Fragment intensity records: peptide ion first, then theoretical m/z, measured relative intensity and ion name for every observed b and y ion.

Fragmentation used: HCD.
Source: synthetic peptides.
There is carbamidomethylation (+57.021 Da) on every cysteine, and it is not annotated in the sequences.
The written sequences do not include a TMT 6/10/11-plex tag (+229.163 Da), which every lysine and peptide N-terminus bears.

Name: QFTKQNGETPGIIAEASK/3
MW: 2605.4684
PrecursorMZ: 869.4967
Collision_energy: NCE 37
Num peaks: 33
358.229 42 b1
376.276 43 y1
463.308 51 y2
482.305 13 b4 2+
505.297 13 b2
534.345 70 y3
546.334 14 b5 2+
557.837 8 y9 2+
603.356 25 b6 2+
606.345 9 b3
631.867 23 b7 2+
663.387 50 y4
696.388 100 b8 2+
734.425 95 y5
746.912 83 b9 2+
795.438 6 b10 2+
823.949 67 b11 2+
847.509 60 y6
880.491 40 b12 2+
937.033 13 b13 2+
963.603 6 b4
972.551 7 b14 2+
1017.614 11 y8
1037.073 3 b15 2+
1051.597 5 y16 2+
1091.661 5 b5
1114.667 49 y9
1125.131 6 y17 2+
1205.704 6 b6
1215.715 9 y10
1391.768 7 b8
1401.779 3 y12
1492.816 7 b9

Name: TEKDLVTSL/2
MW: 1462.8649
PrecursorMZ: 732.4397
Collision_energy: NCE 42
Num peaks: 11
132.102 2 y1
219.134 4 y2
331.218 4 b1
460.260 6 b2
466.776 100 b4 2+
523.318 28 b5 2+
572.853 13 b6 2+
623.376 4 b7 2+
666.892 2 b8 2+
932.545 5 b4
1045.629 2 b5

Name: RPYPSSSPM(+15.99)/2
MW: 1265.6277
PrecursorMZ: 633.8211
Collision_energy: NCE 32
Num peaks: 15
166.053 13 y1
263.106 100 y2
350.138 9 y3
372.224 3 b4 2+
386.271 17 b1
415.740 4 b5 2+
459.256 10 b6 2+
502.772 40 b7 2+
551.298 11 b8 2+
621.255 7 y6
646.387 7 b3
830.472 3 b5
881.371 2 y8
917.504 7 b6
1004.536 36 b7

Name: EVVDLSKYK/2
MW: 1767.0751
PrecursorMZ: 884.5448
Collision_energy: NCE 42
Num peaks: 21
359.213 100 b1
376.276 35 y1
458.281 53 b2
539.339 28 y2
548.860 14 y5 2+
557.350 20 b3
606.374 3 y6 2+
615.379 2 b7 2+
672.377 89 b4
696.911 3 b8 2+
705.442 6 y8 2+
785.461 15 b5
872.493 11 b6
896.597 12 y3
983.629 15 y4
1096.713 20 y5
1211.740 10 y6
1229.751 5 b7
1310.808 6 y7
1392.814 4 b8
1409.877 6 y8

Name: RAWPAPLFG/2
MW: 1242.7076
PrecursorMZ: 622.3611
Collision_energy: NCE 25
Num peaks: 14
223.108 28 y2
370.724 3 b4 2+
386.271 2 b1
406.242 22 b5 2+
433.245 33 y4
454.769 27 b6 2+
457.308 4 b2
511.311 100 b7 2+
584.845 95 b8 2+
601.334 11 y6
643.388 15 b3
787.414 3 y7
811.478 35 b5
1021.614 20 b7

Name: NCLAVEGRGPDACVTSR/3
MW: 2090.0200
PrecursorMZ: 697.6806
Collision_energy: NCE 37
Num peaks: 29
175.119 74 y1
262.151 6 y2
344.213 16 b1
363.199 10 y3
462.267 6 y4
481.722 6 y9 2+
504.244 23 b2
559.772 6 y10 2+
565.303 19 b8 2+
588.283 61 y11 2+
617.328 32 b3
622.298 6 y5
642.340 10 b10 2+
688.365 68 b4
693.335 100 y6
699.854 77 b11 2+
735.372 19 b12 2+
737.857 10 y14 2+
787.433 32 b5
794.399 13 y15 2+
808.362 13 y7
815.387 29 b13 2+
874.414 10 y16 2+
905.415 23 y8
915.445 10 b15 2+
916.476 32 b6
958.961 23 b16 2+
962.436 45 y9
973.497 10 b7